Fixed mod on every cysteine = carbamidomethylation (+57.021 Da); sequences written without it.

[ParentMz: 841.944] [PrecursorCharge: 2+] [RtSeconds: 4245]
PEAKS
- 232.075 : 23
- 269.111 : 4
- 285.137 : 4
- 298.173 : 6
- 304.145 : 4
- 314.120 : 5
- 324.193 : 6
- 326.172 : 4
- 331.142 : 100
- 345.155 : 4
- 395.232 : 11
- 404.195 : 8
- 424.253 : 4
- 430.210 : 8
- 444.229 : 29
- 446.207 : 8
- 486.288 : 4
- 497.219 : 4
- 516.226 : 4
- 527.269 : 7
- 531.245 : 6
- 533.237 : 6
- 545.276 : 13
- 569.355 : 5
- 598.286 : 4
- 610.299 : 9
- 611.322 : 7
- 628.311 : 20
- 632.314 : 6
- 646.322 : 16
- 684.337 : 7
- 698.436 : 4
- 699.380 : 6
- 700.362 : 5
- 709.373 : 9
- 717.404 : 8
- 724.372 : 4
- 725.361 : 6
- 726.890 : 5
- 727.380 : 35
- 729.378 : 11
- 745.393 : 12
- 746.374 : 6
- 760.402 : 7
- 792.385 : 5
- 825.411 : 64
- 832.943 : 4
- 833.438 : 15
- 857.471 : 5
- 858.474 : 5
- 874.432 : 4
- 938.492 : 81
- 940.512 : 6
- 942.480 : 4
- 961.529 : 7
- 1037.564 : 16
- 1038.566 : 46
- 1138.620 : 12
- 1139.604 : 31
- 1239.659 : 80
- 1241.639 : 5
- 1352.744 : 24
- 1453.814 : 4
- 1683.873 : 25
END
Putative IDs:
1. CAVITTVLTNNTFTK: almost certain, 99%
PTMs: only the fixed ones
Calculated mass: 1681.8709 Da
Explained intensity: 65%
Backbone bonds with an ion: 9 of 14
Protein's organism: Flavobacterium johnsoniae
Neutral mass: 1681.873 Da
Peptide ends: one end was not made by the enzyme
Ions assigned: 232.075 b2, 331.142 b3, 395.232 y3, 444.229 b4, 527.269 b5-H2O, 545.276 b5, 611.322 y11-H2O^2, 628.311 b6-H2O, 646.322 b6, 717.404 y13-H2O^2, 724.372 y6, 727.380 b7-H2O, 745.393 b7, 825.411 y7, 832.943 precursor-H2O^2, 833.438 precursor-NH3^2, 858.474 b8, 938.492 y8, 1037.564 y9, 1138.620 y10, 1239.659 y11, 1352.744 y12

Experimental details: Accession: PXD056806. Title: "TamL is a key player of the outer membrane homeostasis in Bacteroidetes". Source organism: Flavobacterium johnsoniae. Recorded for this sample: medium: CYE medium. Protease for the digest: trypsin. The mass spectrometer used for acquisition was timsTOF Pro.